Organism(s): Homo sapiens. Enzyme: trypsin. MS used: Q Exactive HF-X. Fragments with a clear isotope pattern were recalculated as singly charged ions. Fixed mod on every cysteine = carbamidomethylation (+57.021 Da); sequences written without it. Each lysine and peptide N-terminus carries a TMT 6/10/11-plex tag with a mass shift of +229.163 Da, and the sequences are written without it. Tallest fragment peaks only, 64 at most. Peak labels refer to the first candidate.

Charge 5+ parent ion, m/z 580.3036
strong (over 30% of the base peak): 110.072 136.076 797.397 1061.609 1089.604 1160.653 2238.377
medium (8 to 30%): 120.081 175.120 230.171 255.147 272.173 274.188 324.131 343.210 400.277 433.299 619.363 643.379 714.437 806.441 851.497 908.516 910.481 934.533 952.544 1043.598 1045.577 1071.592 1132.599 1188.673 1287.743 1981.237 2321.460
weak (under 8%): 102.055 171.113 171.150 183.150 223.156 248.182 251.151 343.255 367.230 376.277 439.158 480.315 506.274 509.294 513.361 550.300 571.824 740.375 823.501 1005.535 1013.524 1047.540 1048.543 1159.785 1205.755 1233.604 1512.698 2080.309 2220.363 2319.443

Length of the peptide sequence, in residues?
Number of residues: 24.

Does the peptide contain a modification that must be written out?
No reportable modification.

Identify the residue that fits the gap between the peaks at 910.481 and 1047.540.
The difference is 137.059, which corresponds to histidine (H), residue mass 137.059.

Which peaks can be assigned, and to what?
102.055  imm(E)
110.072  imm(H)
120.081  imm(F)
136.076  imm(Y)
171.113  internal GI
175.120  y1
223.156  internal HL-CO
230.171  intact tag
251.151  internal HL
255.147  y2-NH3
272.173  y2
324.131  internal GEH
343.210  y3
343.255  b1
400.277  b2
439.158  internal DGEH
506.274  y4
513.361  b3
714.437  b5
740.375  y6
797.397  y7
823.501  a6
851.497  b6
910.481  y8
934.533  b7-H2O
952.544  b7
1047.540  y9
1048.543  y9 isotope
1061.609  a8
1071.592  b8-H2O
1089.604  b8
1188.673  b9
1233.604  y11
1287.743  b10

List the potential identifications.
LGISNHTHVVVYDGEHLGSFYAPR (99%)

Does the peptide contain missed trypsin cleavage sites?
Missed sites: 0.

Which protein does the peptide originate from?
Thiosulfate sulfurtransferase (TST, Q16762), residues 88 to 111.